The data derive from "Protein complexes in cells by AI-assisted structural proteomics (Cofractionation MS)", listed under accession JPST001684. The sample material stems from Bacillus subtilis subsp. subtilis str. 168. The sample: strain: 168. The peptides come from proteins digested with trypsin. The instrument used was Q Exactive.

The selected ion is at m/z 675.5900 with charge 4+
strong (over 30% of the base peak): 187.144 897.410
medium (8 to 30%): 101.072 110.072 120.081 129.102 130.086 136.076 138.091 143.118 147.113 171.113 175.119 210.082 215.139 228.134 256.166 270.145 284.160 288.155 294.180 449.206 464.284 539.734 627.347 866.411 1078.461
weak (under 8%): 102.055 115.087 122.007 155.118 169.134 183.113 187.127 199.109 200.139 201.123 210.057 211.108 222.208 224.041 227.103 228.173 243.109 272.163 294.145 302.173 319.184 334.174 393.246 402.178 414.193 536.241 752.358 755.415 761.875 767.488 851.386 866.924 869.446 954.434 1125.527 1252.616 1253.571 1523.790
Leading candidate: LNTYHPNIHFHEVEVNQYAVFK (90%)
PTMs: none; Chemical formula: C126H179N33O34; Theoretical neutral mass: 2698.3292 Da; Error: +0.6 ppm; Explained intensity: 31%; Backbone bonds with an ion: 9 of 21; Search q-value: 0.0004; From protein: N-acetyl-alpha-D-glucosaminyl L-malate synthase (bshA, P42982); Location: 46-67; Residues the ladder does not order: L1-N2, T3-E12, V13-E14, N16-Q17
What each peak is: 101.072 is imm. Q | 102.055 is imm. E | 110.072 is imm. H | 120.081 is imm. F | 129.102 is y1-H2O | 130.086 is y1-NH3 | 136.076 is imm. Y | 147.113 is y1 | 200.139 is a2 | 211.108 is b2-NH3 | 228.134 is b2 | 294.180 is y2 | 334.174 is internal YAV | 393.246 is y3 | 402.178 is internal TYH | 464.284 is y4 | 627.347 is y5 | 752.358 is b12++ | 866.411 is b14++ | 869.446 is y7